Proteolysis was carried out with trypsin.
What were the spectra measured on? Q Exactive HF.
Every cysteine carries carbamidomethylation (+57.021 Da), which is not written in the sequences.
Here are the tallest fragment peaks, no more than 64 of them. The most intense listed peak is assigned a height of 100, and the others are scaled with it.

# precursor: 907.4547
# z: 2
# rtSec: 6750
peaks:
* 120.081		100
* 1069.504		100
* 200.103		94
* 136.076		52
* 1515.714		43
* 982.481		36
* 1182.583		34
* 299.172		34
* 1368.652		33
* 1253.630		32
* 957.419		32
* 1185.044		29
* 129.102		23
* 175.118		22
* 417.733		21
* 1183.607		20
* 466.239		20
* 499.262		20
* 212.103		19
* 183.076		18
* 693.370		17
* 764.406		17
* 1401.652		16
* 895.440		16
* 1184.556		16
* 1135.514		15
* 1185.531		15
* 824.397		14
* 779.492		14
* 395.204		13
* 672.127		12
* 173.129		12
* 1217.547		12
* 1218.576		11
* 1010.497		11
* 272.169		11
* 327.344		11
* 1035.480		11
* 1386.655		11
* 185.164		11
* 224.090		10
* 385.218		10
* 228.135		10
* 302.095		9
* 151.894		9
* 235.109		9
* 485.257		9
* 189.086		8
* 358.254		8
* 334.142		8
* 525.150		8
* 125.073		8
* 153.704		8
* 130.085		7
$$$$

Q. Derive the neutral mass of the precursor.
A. Neutral mass = 2 × (m/z − 1.00728) = 1812.895 Da.

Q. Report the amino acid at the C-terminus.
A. Arginine [R].

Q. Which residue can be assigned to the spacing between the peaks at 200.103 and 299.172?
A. Difference 99.069, in line with valine (V) (residue mass 99.068).

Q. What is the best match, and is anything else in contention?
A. AQVFDALSSMANIAGYR
Reliability: fairly high
Other candidates: -

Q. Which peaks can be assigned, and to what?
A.
175.118 y1
395.204 y3
466.239 y4
693.370 y6
764.406 y7
895.440 y8
982.481 y9
1069.504 y10
1182.583 y11
1253.630 y12
1368.652 y13
1515.714 y14
200.103 b2
299.172 b3
183.076 b2-17
1217.547 b12-18
228.135 QV internal
334.142 FDA internal
120.081 imm. F
136.076 imm. Y

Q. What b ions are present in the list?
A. b2 and b3.

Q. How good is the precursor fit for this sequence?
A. From the calculated m/z, 907.4487, an error of +6.6 ppm follows.

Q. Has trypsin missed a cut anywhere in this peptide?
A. No missed cleavages.

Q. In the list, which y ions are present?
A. y1, y3, y4, y6, y7, y8, y9, y10, y11, y12, y13 and y14.